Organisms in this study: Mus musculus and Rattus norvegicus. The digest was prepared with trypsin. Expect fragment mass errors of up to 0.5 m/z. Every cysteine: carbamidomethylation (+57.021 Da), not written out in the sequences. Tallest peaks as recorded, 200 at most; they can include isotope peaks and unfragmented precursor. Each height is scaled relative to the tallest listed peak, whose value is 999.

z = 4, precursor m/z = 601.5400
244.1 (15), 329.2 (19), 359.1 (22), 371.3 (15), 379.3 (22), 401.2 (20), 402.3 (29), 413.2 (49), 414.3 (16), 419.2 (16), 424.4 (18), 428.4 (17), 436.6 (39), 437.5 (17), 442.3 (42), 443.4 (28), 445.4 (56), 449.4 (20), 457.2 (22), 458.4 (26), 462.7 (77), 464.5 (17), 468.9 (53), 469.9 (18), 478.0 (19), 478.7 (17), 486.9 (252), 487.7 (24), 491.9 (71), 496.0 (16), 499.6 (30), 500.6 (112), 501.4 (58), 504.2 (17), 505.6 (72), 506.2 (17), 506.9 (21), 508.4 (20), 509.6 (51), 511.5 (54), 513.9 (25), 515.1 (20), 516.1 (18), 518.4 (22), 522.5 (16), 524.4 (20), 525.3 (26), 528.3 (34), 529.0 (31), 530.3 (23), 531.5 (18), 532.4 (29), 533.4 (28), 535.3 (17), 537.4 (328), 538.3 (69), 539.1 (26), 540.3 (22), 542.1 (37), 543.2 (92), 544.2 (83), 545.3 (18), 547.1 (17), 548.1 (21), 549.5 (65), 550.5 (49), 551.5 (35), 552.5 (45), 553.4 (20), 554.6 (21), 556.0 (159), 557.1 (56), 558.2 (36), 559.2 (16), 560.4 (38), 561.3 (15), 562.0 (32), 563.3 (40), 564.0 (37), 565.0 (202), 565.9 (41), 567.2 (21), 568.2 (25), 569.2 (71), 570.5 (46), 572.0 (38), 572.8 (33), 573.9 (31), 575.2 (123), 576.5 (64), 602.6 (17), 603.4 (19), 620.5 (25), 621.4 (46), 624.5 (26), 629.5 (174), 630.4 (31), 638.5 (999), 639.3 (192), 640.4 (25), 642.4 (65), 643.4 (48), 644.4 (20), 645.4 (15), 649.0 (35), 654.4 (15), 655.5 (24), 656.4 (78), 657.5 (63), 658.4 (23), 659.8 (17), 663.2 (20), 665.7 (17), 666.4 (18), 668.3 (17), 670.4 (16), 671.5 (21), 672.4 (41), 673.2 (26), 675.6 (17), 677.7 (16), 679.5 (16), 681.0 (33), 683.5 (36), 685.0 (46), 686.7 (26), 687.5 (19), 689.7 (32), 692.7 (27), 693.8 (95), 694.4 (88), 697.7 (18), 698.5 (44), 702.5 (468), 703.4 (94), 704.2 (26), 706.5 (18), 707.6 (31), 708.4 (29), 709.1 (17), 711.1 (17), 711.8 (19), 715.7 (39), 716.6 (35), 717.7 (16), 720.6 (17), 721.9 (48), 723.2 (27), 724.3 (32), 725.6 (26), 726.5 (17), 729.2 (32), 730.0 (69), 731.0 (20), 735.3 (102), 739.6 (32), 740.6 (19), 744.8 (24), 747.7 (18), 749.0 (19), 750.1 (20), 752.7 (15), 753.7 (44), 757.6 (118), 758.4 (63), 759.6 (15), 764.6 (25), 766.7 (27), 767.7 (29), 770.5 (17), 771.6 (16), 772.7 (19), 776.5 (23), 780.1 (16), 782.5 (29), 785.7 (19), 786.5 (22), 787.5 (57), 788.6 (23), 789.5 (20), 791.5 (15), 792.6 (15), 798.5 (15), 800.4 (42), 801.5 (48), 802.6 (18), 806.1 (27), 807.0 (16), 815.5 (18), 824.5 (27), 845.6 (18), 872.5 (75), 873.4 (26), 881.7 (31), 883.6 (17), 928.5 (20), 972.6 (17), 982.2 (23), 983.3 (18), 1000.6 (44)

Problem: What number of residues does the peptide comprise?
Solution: Number of residues: 22.

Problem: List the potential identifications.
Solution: SLKLTVDDQQAMTGQMAGDHTR - secure, 99%

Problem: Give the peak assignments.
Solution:
638.5	y(12)++
702.5	y(13)++
537.4	y(10)++
486.9	y(9)++
565.0	b(10)++
629.5	y(12)-H2O++
556.0	b(10)-H2O++
757.6	b(7)
735.3	y(20)+++
693.8	y(13)-H2O++ or y(13)-NH3++
543.2	b(5)
656.4	y(6)
758.4	b(7) iso1
787.5	y(7)
1000.6	b(9)
442.3	b(4)
528.3	y(4)
788.6	y(7) iso1

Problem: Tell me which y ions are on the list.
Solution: y4, y6, y7, y9, y10, y12, y13 and y20.

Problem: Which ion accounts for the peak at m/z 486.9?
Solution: The ion y(9)++ accounts for m/z 486.9: the last 9 residues (GQMAGDHTR), charge 2+.

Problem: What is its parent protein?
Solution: Neurexin-1 (Nrxn1, Q9CS84, Mus musculus), residues 827 to 848 (not unique: other genes encoding it, 2).